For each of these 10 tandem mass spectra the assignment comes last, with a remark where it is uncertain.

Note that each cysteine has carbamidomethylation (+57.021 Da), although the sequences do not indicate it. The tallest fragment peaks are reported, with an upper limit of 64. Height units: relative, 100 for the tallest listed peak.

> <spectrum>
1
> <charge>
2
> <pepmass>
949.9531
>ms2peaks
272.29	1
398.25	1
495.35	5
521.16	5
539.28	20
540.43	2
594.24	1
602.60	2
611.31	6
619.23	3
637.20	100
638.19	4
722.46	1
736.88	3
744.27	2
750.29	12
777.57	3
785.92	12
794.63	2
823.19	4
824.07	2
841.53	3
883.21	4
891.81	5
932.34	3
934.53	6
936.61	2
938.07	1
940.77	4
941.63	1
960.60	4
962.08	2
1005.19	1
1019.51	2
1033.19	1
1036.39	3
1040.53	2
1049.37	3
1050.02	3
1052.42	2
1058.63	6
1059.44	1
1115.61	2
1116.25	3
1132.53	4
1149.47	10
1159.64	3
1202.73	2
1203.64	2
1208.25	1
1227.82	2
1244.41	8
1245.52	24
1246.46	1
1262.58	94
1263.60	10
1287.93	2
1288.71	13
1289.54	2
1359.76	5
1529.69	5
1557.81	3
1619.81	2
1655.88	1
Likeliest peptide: VNDPNAPEQALIPTS[+79.9663]PR
Confidence: high, 90%
Next best: VNDPNAPEQALIPT[+79.9663]SPR (very low, 5%)
Peaks accounted for, assuming the first: 272.29 -> y2 | 539.28 -> y5-H3PO4 | 611.31 -> b6 | 619.23 -> y5-H2O | 637.20 -> y5 | 638.19 -> y5 iso1 | 736.88 -> y14-H3PO4²⁺ | 750.29 -> y6 | 785.92 -> y14²⁺ | 794.63 -> y15-H3PO4²⁺ | 934.53 -> y8 | 1019.51 -> b10-NH3 | 1036.39 -> b10 | 1132.53 -> b11-NH3 | 1149.47 -> b11 | 1244.41 -> b12-H2O | 1245.52 -> b12-NH3 | 1246.46 -> b12-NH3 iso1 | 1262.58 -> b12 | 1263.60 -> b12 iso1 | 1288.71 -> y11 | 1289.54 -> y11 iso1 | 1529.69 -> b15-H3PO4

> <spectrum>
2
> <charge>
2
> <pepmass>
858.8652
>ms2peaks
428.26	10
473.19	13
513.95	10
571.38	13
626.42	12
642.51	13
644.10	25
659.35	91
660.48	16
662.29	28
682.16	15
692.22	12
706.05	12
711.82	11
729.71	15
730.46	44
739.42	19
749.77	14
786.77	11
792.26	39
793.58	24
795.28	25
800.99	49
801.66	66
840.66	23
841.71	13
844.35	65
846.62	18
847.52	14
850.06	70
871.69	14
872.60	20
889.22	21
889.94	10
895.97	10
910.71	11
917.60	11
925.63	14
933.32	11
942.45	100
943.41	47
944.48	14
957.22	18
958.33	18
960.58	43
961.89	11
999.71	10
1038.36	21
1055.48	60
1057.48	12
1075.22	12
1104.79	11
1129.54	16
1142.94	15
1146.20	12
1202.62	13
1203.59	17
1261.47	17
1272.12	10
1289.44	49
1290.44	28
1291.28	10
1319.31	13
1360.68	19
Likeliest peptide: AGDLASFINAGEDGS[+79.9663]GR
Confidence: very high, 99%
Next best: nothing close
Peaks accounted for: 428.26 -> b5 | 473.19 -> y5-H3PO4 | 571.38 -> y5 | 659.35 -> y7-H3PO4 | 660.48 -> y7-H3PO4 iso1 | 662.29 -> b7 | 730.46 -> y8-H3PO4 | 844.35 -> y9-H3PO4 | 850.06 -> parent-H2O²⁺ | 942.45 -> y9 | 943.41 -> y9 iso1 | 960.58 -> b10 | 1055.48 -> y10 | 1129.54 -> b12-NH3 | 1202.62 -> y11 | 1261.47 -> b13 | 1289.44 -> y12 | 1290.44 -> y12 iso1 | 1360.68 -> y13

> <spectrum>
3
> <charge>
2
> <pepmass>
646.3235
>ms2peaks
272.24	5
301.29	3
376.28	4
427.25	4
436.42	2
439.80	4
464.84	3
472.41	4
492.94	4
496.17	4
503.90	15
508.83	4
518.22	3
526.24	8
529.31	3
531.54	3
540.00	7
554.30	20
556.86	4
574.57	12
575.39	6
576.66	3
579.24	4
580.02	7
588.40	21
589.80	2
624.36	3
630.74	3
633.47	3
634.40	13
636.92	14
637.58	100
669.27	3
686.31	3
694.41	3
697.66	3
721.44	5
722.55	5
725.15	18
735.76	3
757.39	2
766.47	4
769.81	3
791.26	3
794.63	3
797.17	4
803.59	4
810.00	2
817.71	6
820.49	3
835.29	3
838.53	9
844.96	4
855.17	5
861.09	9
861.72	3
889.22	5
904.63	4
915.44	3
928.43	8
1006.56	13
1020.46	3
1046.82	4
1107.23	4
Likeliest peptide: LATPALGAASS[+79.9663]PR
Confidence: moderate, 65%
Next best: LATPALGAAS[+79.9663]SPR (very low, 30%)
Peaks accounted for, assuming the first: 272.24 -> y2 | 503.90 -> y10²⁺ | 526.24 -> y4 | 554.30 -> y11²⁺ | 579.24 -> y5-H2O | 624.36 -> b7 | 637.58 -> parent-H2O²⁺ | 725.15 -> y7 | 766.47 -> b9 | 820.49 -> y8-H2O | 838.53 -> y8 | 1006.56 -> y10 | 1020.46 -> b11

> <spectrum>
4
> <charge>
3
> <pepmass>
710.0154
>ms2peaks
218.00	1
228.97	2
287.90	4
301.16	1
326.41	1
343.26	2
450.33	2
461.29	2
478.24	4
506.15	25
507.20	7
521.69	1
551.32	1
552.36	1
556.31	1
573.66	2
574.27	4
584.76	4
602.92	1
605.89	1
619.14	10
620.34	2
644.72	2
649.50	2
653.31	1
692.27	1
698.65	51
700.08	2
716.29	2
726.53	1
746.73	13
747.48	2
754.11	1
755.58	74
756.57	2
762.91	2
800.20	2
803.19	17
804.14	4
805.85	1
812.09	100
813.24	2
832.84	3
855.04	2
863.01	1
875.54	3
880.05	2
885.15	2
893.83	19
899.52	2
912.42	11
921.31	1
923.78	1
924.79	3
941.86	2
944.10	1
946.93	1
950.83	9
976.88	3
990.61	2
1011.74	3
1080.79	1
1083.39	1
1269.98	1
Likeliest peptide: [+42.0106]-GENYLNSPISLIS[+79.9663]KSDIR
Confidence: low, 50%
Next best: [+42.0106]-GENYLNS[+79.9663]PISLISKSDIR (very low, 20%); [+42.0106]-GENYLNSPIS[+79.9663]LISKSDIR (very low, 20%); [+42.0106]-GENYLNSPISLISKS[+79.9663]DIR (very low, 10%)
Peaks accounted for, assuming the first: 228.97 -> b2 | 343.26 -> b3 | 478.24 -> a4 | 506.15 -> b4 | 507.20 -> b4 iso1 | 619.14 -> b5 | 620.34 -> b5 iso1 | 698.65 -> y12²⁺ | 755.58 -> y13²⁺ | 762.91 -> y14-H3PO4²⁺ | 803.19 -> y14-H2O²⁺ or b7-NH3 | 812.09 -> y14²⁺ | 893.83 -> y15²⁺ | 950.83 -> y16²⁺ | 1011.74 -> y8

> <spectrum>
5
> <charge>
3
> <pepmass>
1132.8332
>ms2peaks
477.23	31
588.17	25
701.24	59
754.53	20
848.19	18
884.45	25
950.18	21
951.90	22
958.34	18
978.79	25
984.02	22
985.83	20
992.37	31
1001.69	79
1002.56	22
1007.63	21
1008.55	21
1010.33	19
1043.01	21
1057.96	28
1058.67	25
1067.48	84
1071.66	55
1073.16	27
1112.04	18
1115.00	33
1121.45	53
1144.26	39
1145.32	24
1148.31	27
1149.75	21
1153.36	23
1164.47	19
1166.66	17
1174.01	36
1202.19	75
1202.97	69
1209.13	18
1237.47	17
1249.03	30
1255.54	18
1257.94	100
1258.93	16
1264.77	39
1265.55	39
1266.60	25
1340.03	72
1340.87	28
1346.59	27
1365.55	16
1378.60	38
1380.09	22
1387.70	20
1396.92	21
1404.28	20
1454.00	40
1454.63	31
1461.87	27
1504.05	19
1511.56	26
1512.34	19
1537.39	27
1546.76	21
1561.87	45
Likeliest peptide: EM[+15.9949]VDDLFQGGFGAGGTHNAVLS[+79.9663]SQEYLSQSR
Confidence: low, 45%
Next best: EM[+15.9949]VDDLFQGGFGAGGT[+79.9663]HNAVLSSQEYLSQSR (very low, 25%); EM[+15.9949]VDDLFQGGFGAGGTHNAVLSS[+79.9663]QEYLSQSR (very low, 20%)
Peaks accounted for, assuming the first: 477.23 -> y4 | 588.17 -> b5-H2O | 701.24 -> b6-H2O | 951.90 -> b19-H2O²⁺ | 978.79 -> y17²⁺ | 1007.63 -> y18²⁺ | 1010.33 -> y8 or b20²⁺ | 1043.01 -> y19²⁺ | 1057.96 -> b21-H2O²⁺ | 1067.48 -> b21²⁺ | 1071.66 -> y20²⁺ | 1166.66 -> y10-H3PO4 | 1174.01 -> y22²⁺ | 1202.19 -> y23²⁺ | 1209.13 -> b24-H3PO4²⁺ | 1237.47 -> b11-H2O | 1249.03 -> b24-H2O²⁺ | 1255.54 -> b11 | 1257.94 -> b24²⁺ | 1264.77 -> y10 | 1340.03 -> y25²⁺ | 1365.55 -> b13-H2O | 1378.60 -> y12-H3PO4 | 1404.28 -> b26²⁺ | 1454.00 -> y27²⁺ | 1504.05 -> b28²⁺ | 1511.56 -> y28²⁺ or y29-H3PO4²⁺

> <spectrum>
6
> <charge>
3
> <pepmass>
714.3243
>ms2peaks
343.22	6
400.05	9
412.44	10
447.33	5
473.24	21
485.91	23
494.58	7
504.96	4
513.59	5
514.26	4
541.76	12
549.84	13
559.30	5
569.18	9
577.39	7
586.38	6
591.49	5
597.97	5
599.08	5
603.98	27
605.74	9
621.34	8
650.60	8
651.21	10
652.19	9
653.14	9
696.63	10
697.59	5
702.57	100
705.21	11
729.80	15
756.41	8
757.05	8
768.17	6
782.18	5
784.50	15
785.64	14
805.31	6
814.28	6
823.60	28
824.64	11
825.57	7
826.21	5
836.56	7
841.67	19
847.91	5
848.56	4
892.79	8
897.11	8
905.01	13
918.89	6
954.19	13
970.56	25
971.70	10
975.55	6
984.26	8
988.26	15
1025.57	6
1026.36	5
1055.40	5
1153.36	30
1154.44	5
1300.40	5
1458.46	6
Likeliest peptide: DTNS[+79.9663]GGGVDAAGAFGTPIANIR
Confidence: low, 60%
Next best: DT[+79.9663]NSGGGVDAAGAFGTPIANIR (very low, 35%)
Peaks accounted for, assuming the first: 400.05 -> b4-H3PO4 | 473.24 -> y4 | 514.26 -> b6-H3PO4 | 541.76 -> b12²⁺ | 549.84 -> y11-H2O²⁺ | 577.39 -> b13²⁺ | 586.38 -> y5 | 621.34 -> y13-NH3²⁺ or y13-H2O²⁺ | 650.60 -> b14²⁺ | 729.80 -> b16²⁺ or b17-H3PO4²⁺ | 756.41 -> y16-H2O²⁺ | 768.17 -> b8 | 784.50 -> y7 | 841.67 -> y8 | 954.19 -> b10 | 970.56 -> y9-H2O | 971.70 -> y9-H2O iso1 | 1055.40 -> b13-H3PO4 | 1153.36 -> b13 | 1154.44 -> b13 iso1 | 1300.40 -> b14 | 1458.46 -> b16

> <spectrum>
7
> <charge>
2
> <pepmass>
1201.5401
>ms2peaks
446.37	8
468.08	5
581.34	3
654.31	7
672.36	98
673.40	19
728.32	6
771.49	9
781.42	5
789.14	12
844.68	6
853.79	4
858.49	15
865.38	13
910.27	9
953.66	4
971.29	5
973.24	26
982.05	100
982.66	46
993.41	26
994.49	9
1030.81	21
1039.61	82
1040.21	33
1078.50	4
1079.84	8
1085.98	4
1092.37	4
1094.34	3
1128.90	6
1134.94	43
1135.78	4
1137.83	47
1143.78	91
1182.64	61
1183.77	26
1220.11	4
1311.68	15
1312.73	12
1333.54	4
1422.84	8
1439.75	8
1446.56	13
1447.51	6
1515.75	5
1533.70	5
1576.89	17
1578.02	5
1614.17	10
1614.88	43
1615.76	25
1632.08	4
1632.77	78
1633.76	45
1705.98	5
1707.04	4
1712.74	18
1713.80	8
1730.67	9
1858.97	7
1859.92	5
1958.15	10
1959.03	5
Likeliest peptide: [+42.0106]-S[+79.9663]DDGSIEHQEPNLSVPEVVTK
Confidence: very high, 98%
Next best: nothing close
Peaks accounted for: 446.37 -> y4 | 654.31 -> y6-H2O | 672.36 -> y6 | 673.40 -> y6 iso1 | 728.32 -> b7-H3PO4 | 771.49 -> y7 | 789.14 -> y14²⁺ | 858.49 -> y8 | 865.38 -> b8-H3PO4 or b16-H3PO4²⁺ | 910.27 -> y16²⁺ | 973.24 -> y18-H2O²⁺ | 982.05 -> y18²⁺ | 993.41 -> b9-H3PO4 | 994.49 -> b9-H3PO4 iso1 | 1039.61 -> y19²⁺ | 1182.64 -> y11 | 1183.77 -> y11 iso1 | 1311.68 -> y12 | 1312.73 -> y12 iso1 | 1333.54 -> b12-H3PO4 | 1439.75 -> y13 | 1446.56 -> b13-H3PO4 | 1447.51 -> b13-H3PO4 iso1 | 1533.70 -> b14-H3PO4 | 1576.89 -> y14 | 1578.02 -> y14 iso1 | 1632.77 -> b15-H3PO4 | 1633.76 -> b15-H3PO4 iso1 | 1705.98 -> y15 | 1707.04 -> y15 iso1 | 1712.74 -> b15-H2O | 1713.80 -> b15-H2O iso1 | 1730.67 -> b15 | 1858.97 -> b17-H3PO4 | 1859.92 -> b17-H3PO4 iso1

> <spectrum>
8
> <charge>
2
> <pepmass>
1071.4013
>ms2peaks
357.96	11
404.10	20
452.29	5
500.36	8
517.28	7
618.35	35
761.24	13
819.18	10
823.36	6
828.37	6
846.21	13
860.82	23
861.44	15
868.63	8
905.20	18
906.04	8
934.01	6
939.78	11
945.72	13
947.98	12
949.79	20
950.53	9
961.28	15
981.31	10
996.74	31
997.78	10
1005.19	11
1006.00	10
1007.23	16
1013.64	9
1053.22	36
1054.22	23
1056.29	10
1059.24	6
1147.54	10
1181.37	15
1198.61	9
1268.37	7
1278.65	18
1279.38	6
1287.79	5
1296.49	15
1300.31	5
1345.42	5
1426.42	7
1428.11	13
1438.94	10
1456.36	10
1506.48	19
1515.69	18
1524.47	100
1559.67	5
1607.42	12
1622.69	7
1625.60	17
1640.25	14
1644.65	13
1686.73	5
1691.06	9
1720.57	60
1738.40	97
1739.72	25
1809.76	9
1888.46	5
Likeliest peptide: NT[+79.9663]PNSM[+15.9949]SS[+79.9663]ADDDITIASNL
Confidence: very low, 30%
Next best: NT[+79.9663]PNSM[+15.9949]S[+79.9663]SADDDITIASNL (very low, 15%); NT[+79.9663]PNS[+79.9663]M[+15.9949]SSADDDITIASNL (very low, 15%); NTPNS[+79.9663]M[+15.9949]SS[+79.9663]ADDDITIASNL (very low, 15%)
Peaks accounted for, assuming the first: 404.10 -> y4 | 500.36 -> y5-NH3 | 517.28 -> y5 | 618.35 -> y6 | 961.28 -> y9 | 1147.54 -> y11 | 1181.37 -> b10 | 1268.37 -> a11 | 1279.38 -> b11-NH3 | 1296.49 -> b11 or y12-H2O | 1426.42 -> b13-H3PO4 | 1506.48 -> b13-H2O | 1524.47 -> b13 | 1607.42 -> b14-H2O | 1625.60 -> b14 | 1720.57 -> b15-H2O | 1738.40 -> b15 | 1809.76 -> b16

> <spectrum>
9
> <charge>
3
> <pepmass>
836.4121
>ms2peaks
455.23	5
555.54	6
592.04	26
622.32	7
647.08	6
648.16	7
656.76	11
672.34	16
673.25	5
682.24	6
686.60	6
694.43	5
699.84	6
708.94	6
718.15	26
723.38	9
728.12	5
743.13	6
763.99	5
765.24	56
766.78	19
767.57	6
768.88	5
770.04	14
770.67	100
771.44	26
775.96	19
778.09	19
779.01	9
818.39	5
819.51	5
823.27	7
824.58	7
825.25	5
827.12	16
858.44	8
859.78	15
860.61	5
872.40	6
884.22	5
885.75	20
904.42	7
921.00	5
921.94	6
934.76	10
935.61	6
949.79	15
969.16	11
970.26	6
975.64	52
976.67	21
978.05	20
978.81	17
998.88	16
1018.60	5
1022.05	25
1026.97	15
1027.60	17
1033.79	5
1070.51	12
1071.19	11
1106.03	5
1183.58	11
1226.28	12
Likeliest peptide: AAGPASGGATAS[+79.9663]TDEHAPLPLPVLAR
Confidence: low, 50%
Next best: AAGPASGGATAST[+79.9663]DEHAPLPLPVLAR (very low, 25%); AAGPASGGAT[+79.9663]ASTDEHAPLPLPVLAR (very low, 20%)
Peaks accounted for, assuming the first: 455.23 -> b6 | 555.54 -> y5 | 622.32 -> b9-H2O | 682.24 -> b16-H3PO4²⁺ | 718.15 -> b17-H3PO4²⁺ | 723.38 -> b10-H2O | 765.24 -> y14²⁺ | 766.78 -> b17²⁺ or b18-H3PO4²⁺ | 884.22 -> y16²⁺ | 885.75 -> y17-H3PO4²⁺ | 934.76 -> y17²⁺ | 949.79 -> y19-H3PO4²⁺ | 975.64 -> y9 | 978.05 -> y20-H3PO4²⁺ | 998.88 -> y19²⁺ | 1026.97 -> y20²⁺ | 1070.51 -> y21²⁺

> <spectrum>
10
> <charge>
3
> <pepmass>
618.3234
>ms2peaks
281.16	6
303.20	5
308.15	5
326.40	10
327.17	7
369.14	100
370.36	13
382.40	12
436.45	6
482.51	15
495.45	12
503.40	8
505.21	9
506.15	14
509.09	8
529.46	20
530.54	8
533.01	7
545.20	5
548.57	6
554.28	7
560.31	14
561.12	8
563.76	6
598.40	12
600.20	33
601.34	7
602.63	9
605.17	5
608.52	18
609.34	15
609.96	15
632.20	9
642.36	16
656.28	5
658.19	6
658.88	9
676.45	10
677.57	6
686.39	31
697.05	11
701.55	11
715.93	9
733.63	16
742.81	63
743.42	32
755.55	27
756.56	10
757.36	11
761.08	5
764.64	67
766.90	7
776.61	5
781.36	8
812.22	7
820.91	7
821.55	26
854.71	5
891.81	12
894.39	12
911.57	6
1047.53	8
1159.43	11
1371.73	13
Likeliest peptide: IVLPPAPTT[+79.9663]AGSGELPPR
Confidence: low, 60%
Next best: IVLPPAPT[+79.9663]TAGSGELPPR (very low, 35%)
Peaks accounted for, assuming the first: 326.40 -> b3 | 369.14 -> y3 | 482.51 -> y4 | 533.01 -> y10²⁺ | 632.20 -> y12²⁺ | 686.39 -> b14²⁺ | 715.93 -> y14²⁺ | 742.81 -> b15²⁺ or b16-H3PO4²⁺ | 755.55 -> y7 | 756.56 -> y7 iso1 | 764.64 -> y15²⁺ | 820.91 -> y16²⁺ | 1047.53 -> y10-NH3 | 1371.73 -> b14

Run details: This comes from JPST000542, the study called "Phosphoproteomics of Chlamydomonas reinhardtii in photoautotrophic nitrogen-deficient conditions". The peptides result from digestion with trypsin. Instrument used: LTQ Orbitrap. MS2 resolution: low (0.5 m/z tolerance).